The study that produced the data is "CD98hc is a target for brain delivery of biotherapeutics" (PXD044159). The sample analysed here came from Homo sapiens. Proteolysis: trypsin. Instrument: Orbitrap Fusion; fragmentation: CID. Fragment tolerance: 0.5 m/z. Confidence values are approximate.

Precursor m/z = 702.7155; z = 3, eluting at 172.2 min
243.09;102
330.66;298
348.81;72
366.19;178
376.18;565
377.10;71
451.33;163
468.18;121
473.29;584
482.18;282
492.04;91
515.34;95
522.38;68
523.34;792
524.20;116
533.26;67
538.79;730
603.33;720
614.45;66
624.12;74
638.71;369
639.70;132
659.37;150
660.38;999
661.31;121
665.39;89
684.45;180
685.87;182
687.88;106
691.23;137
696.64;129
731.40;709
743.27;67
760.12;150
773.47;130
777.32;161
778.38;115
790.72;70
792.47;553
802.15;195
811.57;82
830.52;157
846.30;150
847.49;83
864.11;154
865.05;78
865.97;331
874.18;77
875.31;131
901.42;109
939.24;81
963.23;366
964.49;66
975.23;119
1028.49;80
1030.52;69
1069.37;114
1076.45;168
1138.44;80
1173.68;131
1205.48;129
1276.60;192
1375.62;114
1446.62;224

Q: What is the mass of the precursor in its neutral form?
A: The value is 2105.125 Da, the product of (m/z − 1.00728) and 3.

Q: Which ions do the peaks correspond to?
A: 376.18 -> y1+, 523.34 -> y2+, 660.38 -> y3+, 330.66 -> y3++, 731.40 -> y4+, 366.19 -> y4++, 830.52 -> y5+, 901.42 -> y6+, 451.33 -> y6++, 1030.52 -> y7+, 665.39 -> y10++, 777.32 -> b5+, 482.18 -> b7++, 1076.45 -> b8+, 538.79 -> b8++, 1205.48 -> b9+, 603.33 -> b9++, 1276.60 -> b10+, 638.71 -> b10++, 1375.62 -> b11+, 1446.62 -> b12+, 792.47 -> b13++, 865.97 -> b14++, 846.30 -> b6-H2O+, 473.29 -> b7-H2O++, 696.64 -> precursor-H2O+++, 377.10 -> y1+ 13C, 524.20 -> y2+ 13C, 661.31 -> y3+ 13C, 847.49 -> b6-H2O+ 13C

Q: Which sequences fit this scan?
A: (+229.16)-ETGMESVIEAVAHFK(+229.16)
How sure: 0.99

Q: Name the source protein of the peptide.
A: E3 ubiquitin-protein ligase UBR2 (UBR2, Q8IWV8), residues 807 to 821.